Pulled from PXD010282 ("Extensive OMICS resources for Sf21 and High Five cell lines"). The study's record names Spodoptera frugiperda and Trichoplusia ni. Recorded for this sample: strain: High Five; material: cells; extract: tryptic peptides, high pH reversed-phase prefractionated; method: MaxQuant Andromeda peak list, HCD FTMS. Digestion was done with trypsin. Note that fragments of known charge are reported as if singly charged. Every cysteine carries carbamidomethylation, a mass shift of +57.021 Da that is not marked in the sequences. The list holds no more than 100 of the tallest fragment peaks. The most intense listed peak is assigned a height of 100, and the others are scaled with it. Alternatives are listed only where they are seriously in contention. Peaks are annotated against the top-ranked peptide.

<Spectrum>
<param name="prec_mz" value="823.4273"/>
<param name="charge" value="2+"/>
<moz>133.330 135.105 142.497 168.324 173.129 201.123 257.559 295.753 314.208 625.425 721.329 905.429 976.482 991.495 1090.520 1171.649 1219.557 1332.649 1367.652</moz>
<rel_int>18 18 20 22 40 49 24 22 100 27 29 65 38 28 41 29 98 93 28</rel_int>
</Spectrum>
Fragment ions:
* 721.33 = y6
* 905.43 = y8
* 976.48 = y9
* 1090.52 = y10
* 1219.56 = y11
* 1332.65 = y12
* 201.12 = b2
* 314.21 = b3
* 173.13 = a2
Plausible peptides:
#1 SLILENAALCDEVAK | 99%
Mass error: +0.5 ppm | Order not shown by the fragments: S1-L2, A8-L9, C10-K15